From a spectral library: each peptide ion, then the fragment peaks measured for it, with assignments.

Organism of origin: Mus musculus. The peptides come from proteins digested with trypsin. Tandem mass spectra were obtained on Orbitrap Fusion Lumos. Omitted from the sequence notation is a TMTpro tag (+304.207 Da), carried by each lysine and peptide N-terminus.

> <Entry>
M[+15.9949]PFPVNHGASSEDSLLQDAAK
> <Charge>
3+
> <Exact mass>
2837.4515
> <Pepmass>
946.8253
Peak m/z	INTENSITY	Annotation
2775.441	126
2143.080	43	y18
1938.979	44	b16-CH4SO
1889.896	103	b15
1828.896	239
1807.879	48
1796.927	76
1776.812	100	b14
1758.805	66	b14-H2O
1712.813	91	b14-CH4SO
1695.856	70	y14
1694.799	76
1689.777	84	b13
1671.766	40	b13-H2O
1639.841	35
1625.780	134	b13-CH4SO
1535.374	34
1480.784	36	y11
1394.724	35
1338.751	201
1311.158	67
1308.152	63
1281.732	111
1264.707	46	y9
1207.651	43	b9-CH4SO
1200.611	98	b8
1194.611	53
1149.671	85	y8
1143.594	35	b7
1127.052	38
1079.591	49	b7-CH4SO
1056.621	151
1006.533	107	b6
966.413	84
949.559	228	y6
942.533	152	b6-CH4SO
942.151	38
938.010	91
936.949	59
928.453	39
927.578	289
923.955	65
916.966	54	y15++
913.450	37
892.480	48
890.446	42
836.887	44	b13-NH3++
836.475	252	y5
828.488	65	b5-CH4SO
819.450	102	y5-NH3
788.456	50
779.371	42	b12-NH3++
764.518	347
714.346	38
708.419	321	y4
696.368	136	b3
679.843	41	b10++
663.470	258
658.279	55
647.846	59
641.370	49
636.328	77	b9++
632.369	205	b3-CH4SO
603.373	37
593.392	321	y3
578.360	43
575.245	49
572.300	65	b7++
568.811	95
555.239	61
550.386	504
527.243	83
522.355	240	y2
518.223	59
509.234	70
490.291	36
456.172	161
452.249	251	b1
451.318	1000	y1
450.318	42
438.161	65
412.181	129
399.150	52
395.156	52
388.250	152
355.160	129
338.181	138
334.691	56
311.171	55	int. PVN
305.213	120	whole tag
283.139	72
276.215	39
244.092	242
233.179	98
232.176	38
230.169	126
226.118	75
187.070	87
175.118	45
110.071	123	Imm-H
Conf.: 0.99

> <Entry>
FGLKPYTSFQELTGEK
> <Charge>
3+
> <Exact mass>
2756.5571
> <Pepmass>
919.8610
Peak m/z	INTENSITY	Annotation
2598.429	353
1908.062	533
1778.013	212	b10
1704.876	447
1703.879	173	y12
1687.869	208
1683.631	150
1621.952	142
1502.886	172	b8
1293.227	176
1271.706	160
1255.694	178	y8
1061.585	175
1054.689	885	b4
1011.075	233
997.065	151
980.557	331	y6
962.549	125	y6-H2O
954.027	220	b11++
898.573	182
894.555	220
851.515	379	y5
738.432	777	y4
708.425	136	b7++
692.995	132
672.598	122
658.405	163
637.383	1000	y3
622.390	261	b3
594.393	172	a3
580.360	155	y2
542.810	132
513.850	121
509.302	254	b2
452.283	509	b1
451.320	902	y1
419.090	118
398.718	125
388.287	275
353.668	113
328.403	122
305.214	839	whole tag
276.134	138	int. FQ
265.417	110
233.180	248
230.170	697
203.458	110
178.305	111
158.555	100
149.232	99
149.224	155
149.206	154
143.585	89
121.100	79
118.318	81
Conf.: 0.99

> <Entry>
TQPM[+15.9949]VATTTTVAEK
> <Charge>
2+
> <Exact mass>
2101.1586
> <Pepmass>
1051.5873
Peak m/z	INTENSITY	Annotation
2040.185	843
2038.177	77
2022.175	87
1948.041	57
1946.049	56
1944.056	78
1879.050	136
1878.025	64
1865.030	65
1653.878	60
1589.881	48
1570.871	152
1569.872	69
1506.873	356
1504.862	84	y12-CH4SO
1488.860	63
1460.832	59
1435.774	56
1388.794	61
1371.782	77
1351.749	81
1325.777	78
1272.724	52
1228.696	85
1225.702	135	y9
1154.666	129	y8
1103.873	47
1087.621	65
1034.589	99
987.578	54
985.570	75	b7-CH4SO
953.571	181
952.641	118
952.549	74
948.517	87	b6
896.576	54
884.522	147	b6-CH4SO
877.480	65	b5
851.519	149	y5
848.472	44
813.483	225	b5-CH4SO
811.474	54
786.494	50
778.413	104	b4
759.470	78
750.471	161	y4
714.414	191	b4-CH4SO
686.418	72
660.989	43
651.403	549	y3
631.378	67	b3
591.620	42
580.366	354	y2
539.284	60
534.323	1000	b2
516.312	209	b2-H2O
506.328	217	a2
500.331	39
490.295	67
451.322	718	y1
423.289	70
415.203	52	int. PM[+15.9949]VA
406.263	662	b1
389.710	39
388.290	99
388.253	111
378.268	122	a1
362.237	94
351.203	54
344.164	56	int. PM[+15.9949]V
329.194	45
322.242	50
316.693	43
305.215	345	whole tag
280.168	76
279.096	41
276.218	51
251.203	44
248.195	47
245.097	112	int. PM[+15.9949]
232.177	102
230.182	43
230.171	388
204.181	36
179.169	41
171.785	32
171.188	36
162.607	32
153.784	31
149.225	117
149.206	124
120.193	26
117.627	30
Conf.: 0.99

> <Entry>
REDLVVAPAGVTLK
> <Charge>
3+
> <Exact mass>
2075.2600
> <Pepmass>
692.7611
Peak m/z	INTENSITY	Annotation
2059.256	21
1916.128	89
1903.127	21
1898.111	12
1773.071	16
1767.028	21
1765.014	14
1754.992	17
1626.961	11
1608.941	15
1512.868	64	b12
1495.858	111
1485.870	15
1469.849	48
1411.813	131	b11
1383.822	55	a11
1372.887	20
1312.751	383	b10
1284.756	31	a10
1255.728	179	b9
1227.732	69	a9
1184.693	148	b8
1159.731	22	y9
1087.640	1000	b7
1070.615	46	b7-NH3
1069.633	17	b7-H2O
1059.646	294	a7
1043.651	18
1016.604	733	b6
1015.616	21
999.579	42	b6-NH3
989.624	395	y7
988.609	295	a6
971.614	37	y7-H2O
958.067	20
931.516	19
927.504	22
923.051	13
917.536	504	b5
916.553	11
902.553	12
900.510	71	b5-NH3
899.523	21	b5-H2O
892.576	131	y6
889.541	206	a5
859.482	12
829.491	17
821.539	304	y5
818.468	222	b4
813.978	19
803.529	14	y5-H2O
801.440	44	b4-NH3
764.518	98	y4
753.339	15
747.933	47	b12-H2O++
734.932	16
705.384	482	b3
688.358	38	b3-NH3
675.434	39
674.889	19
665.451	799	y3
664.449	16
647.438	22	y3-H2O
621.426	15
607.383	20
564.403	461	y2
550.264	12
543.822	11
539.319	12	int. PAGVTL
521.307	23
508.312	41
500.808	12
479.259	12
461.310	20	b1
458.779	25
451.319	820	y1
450.316	26
426.234	38	int. PAGVT
422.238	13
419.293	13
408.224	39
396.224	23
388.287	42
368.229	27
327.166	12
325.186	111	int. PAGV
317.203	21
305.214	59	whole tag
297.191	174
297.155	31	int. APAG
258.144	25	int. GVT
240.134	34	int. APA
232.176	19
230.170	66
226.118	206	int. PAG
215.138	18	int. TL
187.144	80	int. TL-CO
175.119	11
169.097	114	int. AP
141.102	73	int. AP-CO
Conf.: 0.99

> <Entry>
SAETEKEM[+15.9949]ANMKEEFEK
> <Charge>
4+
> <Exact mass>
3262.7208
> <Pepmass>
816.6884
Peak m/z	INTENSITY	Annotation
3248.690	60
3199.724	674
3109.606	695
3089.635	114
3072.596	52
3044.605	771
3040.583	52
3027.602	181
2970.562	76
2954.540	218
2936.488	116
2917.479	105
2889.495	804
2887.475	259
2872.471	278	y16
2870.452	66
2860.464	60
2814.420	107
2798.434	67
2318.186	82
2223.184	50
2189.132	68
1733.937	103	y9
1662.897	57	y8
1661.867	60
1631.922	1000
1579.801	50
1567.895	55
1548.868	51
1548.853	74	y7
1508.767	64
1477.249	249
1476.773	309
1476.249	63
1470.784	127
1440.233	51
1429.229	55
1403.221	68
1402.747	72
1393.732	66
1383.732	60
1371.205	54
1362.699	72
1355.763	69
1330.157	58
1306.648	55
1298.155	126
1297.655	55
1287.791	52
1227.640	79
1200.654	48
1174.712	103
1100.595	84
1060.625	385
1036.874	273
1036.543	105
1016.000	47
1015.205	272
1009.548	71
967.502	55	y5-H2O
966.188	60
917.140	50
909.497	58
907.484	82
858.444	73	b10++
856.474	171	y4
839.439	50	y4-NH3
825.432	52
822.415	180	b5
807.943	57
794.431	69
782.429	47
739.414	54
727.430	209	y3
709.410	55	y6++
692.384	118	b7++
645.443	56
627.862	88	b6++
613.864	59
592.327	187	b3
587.859	58
580.362	190	y2
531.274	58
463.284	92	b2
458.224	99
451.319	406	y1
392.246	125	b1
388.288	157
376.287	65
345.140	354
323.224	120
305.214	391	whole tag
303.178	91
276.216	53
274.103	125
256.092	103
230.170	823
178.304	68
175.119	95
173.149	110
Conf.: 0.98